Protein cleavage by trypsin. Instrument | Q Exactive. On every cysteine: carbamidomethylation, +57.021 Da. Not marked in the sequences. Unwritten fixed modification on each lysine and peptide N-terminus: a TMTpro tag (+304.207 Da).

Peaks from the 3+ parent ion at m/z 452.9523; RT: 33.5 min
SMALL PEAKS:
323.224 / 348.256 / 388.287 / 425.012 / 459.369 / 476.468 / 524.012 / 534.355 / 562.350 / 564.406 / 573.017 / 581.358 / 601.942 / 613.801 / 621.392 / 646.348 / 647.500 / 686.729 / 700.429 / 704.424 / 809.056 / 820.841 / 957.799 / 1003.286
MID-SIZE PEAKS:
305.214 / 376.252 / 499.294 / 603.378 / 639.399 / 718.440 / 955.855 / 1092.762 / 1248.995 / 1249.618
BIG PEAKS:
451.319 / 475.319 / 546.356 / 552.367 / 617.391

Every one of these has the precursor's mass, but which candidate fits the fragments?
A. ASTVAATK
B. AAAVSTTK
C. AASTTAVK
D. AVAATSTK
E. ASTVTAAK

(D)

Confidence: 90%
Matched peaks: 305.214 is tag ion, 348.256 is a1, 376.252 is b1, 451.319 is y1, 475.319 is b2, 534.355 is y2-H2O, 546.356 is b3, 552.367 is y2, 617.391 is b4, 621.392 is y3-H2O, 639.399 is y3, 700.429 is b5-H2O, 718.440 is b5